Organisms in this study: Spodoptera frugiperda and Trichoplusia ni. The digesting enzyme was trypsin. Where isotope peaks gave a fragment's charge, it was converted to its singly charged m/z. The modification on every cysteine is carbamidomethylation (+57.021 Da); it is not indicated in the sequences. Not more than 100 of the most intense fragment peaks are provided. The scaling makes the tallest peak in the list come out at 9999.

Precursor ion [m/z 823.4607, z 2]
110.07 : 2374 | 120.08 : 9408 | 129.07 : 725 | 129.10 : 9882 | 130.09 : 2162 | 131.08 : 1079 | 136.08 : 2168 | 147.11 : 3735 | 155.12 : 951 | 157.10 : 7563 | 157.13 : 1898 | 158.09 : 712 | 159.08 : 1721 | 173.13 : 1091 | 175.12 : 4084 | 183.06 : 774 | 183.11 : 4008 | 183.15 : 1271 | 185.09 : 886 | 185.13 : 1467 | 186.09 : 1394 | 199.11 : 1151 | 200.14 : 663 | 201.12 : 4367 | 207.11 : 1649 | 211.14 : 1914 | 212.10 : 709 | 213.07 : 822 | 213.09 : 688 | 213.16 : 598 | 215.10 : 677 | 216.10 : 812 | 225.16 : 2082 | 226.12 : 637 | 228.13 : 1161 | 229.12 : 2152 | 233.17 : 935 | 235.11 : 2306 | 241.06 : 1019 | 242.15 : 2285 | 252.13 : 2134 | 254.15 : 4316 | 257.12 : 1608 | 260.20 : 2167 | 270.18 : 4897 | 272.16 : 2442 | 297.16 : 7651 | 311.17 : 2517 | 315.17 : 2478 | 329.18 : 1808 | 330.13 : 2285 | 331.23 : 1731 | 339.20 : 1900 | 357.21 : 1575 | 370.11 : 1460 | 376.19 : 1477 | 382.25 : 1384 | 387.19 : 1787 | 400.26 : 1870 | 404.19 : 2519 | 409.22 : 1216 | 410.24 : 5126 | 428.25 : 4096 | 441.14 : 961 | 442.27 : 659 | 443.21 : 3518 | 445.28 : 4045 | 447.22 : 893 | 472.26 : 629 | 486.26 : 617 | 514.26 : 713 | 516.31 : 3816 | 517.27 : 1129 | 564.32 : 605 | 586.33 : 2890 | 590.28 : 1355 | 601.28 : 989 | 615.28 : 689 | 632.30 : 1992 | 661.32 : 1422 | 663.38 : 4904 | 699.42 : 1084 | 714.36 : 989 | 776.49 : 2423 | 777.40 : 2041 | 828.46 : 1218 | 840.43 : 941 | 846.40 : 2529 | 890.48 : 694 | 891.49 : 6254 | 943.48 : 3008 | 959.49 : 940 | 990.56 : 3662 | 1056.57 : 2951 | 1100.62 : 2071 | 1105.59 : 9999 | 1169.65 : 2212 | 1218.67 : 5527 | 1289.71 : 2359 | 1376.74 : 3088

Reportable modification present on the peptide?
None to report.

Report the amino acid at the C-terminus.
That is lysine (K).

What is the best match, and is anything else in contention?
GVLSAIDVDIFANAIK
Conf.: 0.85
Alternative assignments: GVISAIDVDIFANAIK (0.15)

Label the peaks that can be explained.
y10 at 1105.59, a2 at 129.10, imm F at 120.08, b2 at 157.10, y8 at 891.49, y11 at 1218.67, b5-H2O at 410.24, y6 at 663.38, b3 at 270.18, LS internal at 201.12, LSA-H2O internal at 254.15, b5 at 428.25, y4 at 445.28, LS-H2O internal at 183.11, y5 at 516.31, y1 at 147.11, y9 at 990.56, IDVD internal at 443.21, y13 at 1376.74, FANA internal at 404.19, LSA internal at 272.16, y12 at 1289.71, DVD internal at 330.13, y2 at 260.20, y1-NH3 at 130.09, ID internal at 229.12, b4-H2O at 339.20, AI-CO internal at 157.13, a5 at 400.26, SAID internal at 387.19, y3 at 331.23, SA internal at 159.08, ANA internal at 257.12, b4 at 357.21, DIF internal at 376.19, AI internal at 185.13, AN internal at 186.09, LS-CO internal at 173.13, SA-CO internal at 131.08, DIFA internal at 447.22, AN-CO internal at 158.09, DV internal at 215.10, VL internal at 213.16

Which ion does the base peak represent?
m/z 1105.59: y10, the last 10 residues (DVDIFANAIK), charge 1+.

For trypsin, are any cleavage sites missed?
Missed sites: 0.

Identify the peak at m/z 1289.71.
m/z 1289.71 is due to y12, that is, the last 12 residues (AIDVDIFANAIK), charge 1+.